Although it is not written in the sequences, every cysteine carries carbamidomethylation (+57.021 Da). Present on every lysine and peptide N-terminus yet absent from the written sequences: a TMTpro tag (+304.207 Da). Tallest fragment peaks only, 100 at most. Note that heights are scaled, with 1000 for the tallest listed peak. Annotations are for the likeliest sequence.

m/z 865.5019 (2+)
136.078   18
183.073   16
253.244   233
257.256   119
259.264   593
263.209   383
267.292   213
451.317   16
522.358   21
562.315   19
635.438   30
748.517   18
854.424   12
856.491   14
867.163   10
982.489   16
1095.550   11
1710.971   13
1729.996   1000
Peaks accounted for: 451.317 y1; 522.358 y2; 635.438 y3; 748.517 y4; 562.315 b2; 854.424 b4; 982.489 b5; 1095.550 b6; 856.491 precursor-18(2+); 1729.996 precursor; 136.078 imm. Y
Sequences that fit:
- QEYEQLIAK: strong
Molecular formula: C66[13C]14H130N14[15N]4O23
Calculated mass: 1728.9907 Da
Precursor mass error: -0.9 ppm
Intensity explained: 43%
Measured neutral mass: 1728.989 Da

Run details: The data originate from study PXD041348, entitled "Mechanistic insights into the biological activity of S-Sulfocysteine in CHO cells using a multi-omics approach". This one is from Cricetulus griseus. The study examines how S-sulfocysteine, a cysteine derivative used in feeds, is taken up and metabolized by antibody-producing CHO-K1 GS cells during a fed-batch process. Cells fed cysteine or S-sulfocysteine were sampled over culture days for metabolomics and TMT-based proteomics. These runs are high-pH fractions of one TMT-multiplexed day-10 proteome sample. Proteolytic enzyme: trypsin. Acquisition was done on timsTOF Pro.